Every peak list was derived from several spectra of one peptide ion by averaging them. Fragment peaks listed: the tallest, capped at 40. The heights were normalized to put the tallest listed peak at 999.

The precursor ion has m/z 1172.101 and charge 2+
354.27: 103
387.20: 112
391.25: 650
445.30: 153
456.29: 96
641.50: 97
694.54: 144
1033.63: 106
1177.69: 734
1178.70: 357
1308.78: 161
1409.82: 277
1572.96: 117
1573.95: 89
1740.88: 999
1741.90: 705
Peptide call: FGWIVPAYTMPADAEHVAVLR
Conf.: fairly confident, 90%
Modifications: none; Theoretical neutral mass: 2342.1882 Da; Matched intensity: 89%
Assigned peaks:
- 387.20: y3
- 391.25: b3
- 694.54: y6
- 1177.69: y11
- 1178.70: y11 isotope
- 1308.78: y12
- 1409.82: y13
- 1572.96: y14
- 1573.95: y14 isotope
- 1740.88: y16
- 1741.90: y16 isotope

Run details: Material from Zea mays was analysed. Method used for fragmentation: HCD. Fragment masses are of low resolution, good to about 0.5 m/z.